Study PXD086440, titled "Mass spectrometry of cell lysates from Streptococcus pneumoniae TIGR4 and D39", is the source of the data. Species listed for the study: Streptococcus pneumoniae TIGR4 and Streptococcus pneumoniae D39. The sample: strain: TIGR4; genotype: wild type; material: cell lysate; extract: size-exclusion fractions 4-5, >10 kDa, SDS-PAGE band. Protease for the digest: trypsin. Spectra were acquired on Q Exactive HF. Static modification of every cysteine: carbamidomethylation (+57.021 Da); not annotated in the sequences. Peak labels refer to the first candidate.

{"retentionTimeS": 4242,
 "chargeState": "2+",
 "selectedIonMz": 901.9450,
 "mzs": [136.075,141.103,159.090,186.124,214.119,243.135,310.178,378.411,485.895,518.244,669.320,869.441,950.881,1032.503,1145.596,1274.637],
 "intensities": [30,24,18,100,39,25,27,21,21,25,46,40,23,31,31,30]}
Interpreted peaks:
y_2: 310.178
y_6: 669.320
y_8: 869.441
y_9: 1032.503
y_10: 1145.596
y_11: 1274.637
b_2: 214.119
a_2: 186.124
int. LE: 243.135
imm Y: 136.075
Peptide: NVSDLELYSLSNGTYK
Certainty: 90%
Runners-up: none
Molecular formula: C79H123N19O29 | Calculated monoisotopic mass: 1801.8734 Da | Matched intensity: 75% | Cleavages seen: 7 of 15 | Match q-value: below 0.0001 | Observed mass: 1801.875 Da